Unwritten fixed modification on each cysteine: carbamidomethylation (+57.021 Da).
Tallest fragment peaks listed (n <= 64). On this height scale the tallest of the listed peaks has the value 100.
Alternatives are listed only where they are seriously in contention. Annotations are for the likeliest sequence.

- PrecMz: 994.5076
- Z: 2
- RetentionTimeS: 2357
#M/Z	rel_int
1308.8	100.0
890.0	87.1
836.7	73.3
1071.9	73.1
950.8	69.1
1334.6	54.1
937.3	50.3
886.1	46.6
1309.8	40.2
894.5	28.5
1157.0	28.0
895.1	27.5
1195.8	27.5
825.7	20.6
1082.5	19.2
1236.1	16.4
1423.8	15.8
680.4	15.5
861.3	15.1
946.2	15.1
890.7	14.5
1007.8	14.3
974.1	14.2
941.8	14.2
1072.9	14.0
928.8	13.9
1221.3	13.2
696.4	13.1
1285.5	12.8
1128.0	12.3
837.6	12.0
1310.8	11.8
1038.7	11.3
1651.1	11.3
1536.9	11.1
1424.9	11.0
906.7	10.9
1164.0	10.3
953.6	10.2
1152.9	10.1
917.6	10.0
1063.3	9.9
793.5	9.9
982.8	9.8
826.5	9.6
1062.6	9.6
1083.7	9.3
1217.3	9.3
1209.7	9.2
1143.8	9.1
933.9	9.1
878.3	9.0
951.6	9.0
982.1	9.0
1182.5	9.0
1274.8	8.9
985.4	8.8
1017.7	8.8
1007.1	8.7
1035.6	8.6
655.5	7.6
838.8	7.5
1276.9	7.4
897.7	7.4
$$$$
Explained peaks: 680.4 b6 | 696.4 y5 | 793.5 b7 | 825.7 y6 | 826.5 y6 iso1 | 906.7 b8 | 937.3 b15^2 | 953.6 y7 | 1017.7 b9-H2O | 1035.6 b9 | 1082.5 y8 | 1195.8 y9 | 1274.8 b11-H2O | 1308.8 y10 | 1309.8 y10 iso1 | 1423.8 y11 | 1424.9 y11 iso1 | 1536.9 y12 | 1651.1 y13
Suggested sequence: SLHNLDILEKEYFNRP (confidence 0.99)
Chemical formula: C90H138N24O27
Precursor mass error: -7.9 ppm
Bond coverage: 10 of 15
From protein: Kinase-associated lipoprotein B (kapB, Q08429)
Position in protein: 113-128
Observed mass: 1987.001 Da

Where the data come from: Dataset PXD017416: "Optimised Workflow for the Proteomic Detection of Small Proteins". The analysed material came from Bacillus subtilis subsp. subtilis str. 168. Experimental condition: strain: 168 trp+; material: cells (intracellular proteins); extract: Arg-C digest; method: LTQ Orbitrap Elite, CID. Fragmentation was done with CID. Fragment masses are of low resolution, good to about 0.5 m/z.